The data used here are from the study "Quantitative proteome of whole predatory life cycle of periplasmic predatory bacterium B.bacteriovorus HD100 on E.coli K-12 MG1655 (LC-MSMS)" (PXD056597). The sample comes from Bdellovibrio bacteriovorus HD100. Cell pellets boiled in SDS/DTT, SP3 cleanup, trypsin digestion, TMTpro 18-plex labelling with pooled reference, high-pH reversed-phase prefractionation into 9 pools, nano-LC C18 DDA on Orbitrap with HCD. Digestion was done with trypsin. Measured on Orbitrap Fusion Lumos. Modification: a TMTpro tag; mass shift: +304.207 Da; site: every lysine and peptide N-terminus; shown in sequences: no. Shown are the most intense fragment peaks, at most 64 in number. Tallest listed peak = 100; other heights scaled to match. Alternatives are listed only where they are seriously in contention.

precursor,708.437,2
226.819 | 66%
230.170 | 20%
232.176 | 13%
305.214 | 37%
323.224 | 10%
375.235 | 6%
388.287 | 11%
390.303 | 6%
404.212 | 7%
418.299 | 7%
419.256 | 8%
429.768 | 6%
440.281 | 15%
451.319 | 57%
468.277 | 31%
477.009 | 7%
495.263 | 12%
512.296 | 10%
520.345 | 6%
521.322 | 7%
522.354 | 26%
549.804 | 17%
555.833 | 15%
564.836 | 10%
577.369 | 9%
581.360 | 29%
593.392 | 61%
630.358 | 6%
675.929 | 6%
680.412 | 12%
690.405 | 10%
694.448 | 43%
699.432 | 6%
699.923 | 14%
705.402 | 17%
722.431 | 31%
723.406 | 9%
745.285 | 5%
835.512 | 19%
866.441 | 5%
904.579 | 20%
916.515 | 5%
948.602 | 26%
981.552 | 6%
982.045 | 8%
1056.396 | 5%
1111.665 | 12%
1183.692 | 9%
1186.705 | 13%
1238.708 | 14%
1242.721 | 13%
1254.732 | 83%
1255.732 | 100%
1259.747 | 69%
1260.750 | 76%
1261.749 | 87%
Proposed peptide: YILPIHSIR
How sure: 0.99
Modified residues: only the fixed ones
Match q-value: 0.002
Organism: Bdellovibrio bacteriovorus
Measured neutral mass: 1414.859 Da
Fragment ions:
* 305.214 = tag ion
* 375.235 = y3
* 440.281 = a1
* 468.277 = b1
* 495.263 = y4-NH3
* 512.296 = y4
* 521.322 = b6^2
* 555.833 = b7-H2O^2
* 564.836 = b7^2
* 581.360 = b2
* 694.448 = b3
* 699.432 = parent-H2O^2
* 699.923 = parent-NH3^2
* 705.402 = y6-NH3
* 722.431 = y6
* 835.512 = y7
* 904.579 = b5
* 948.602 = y8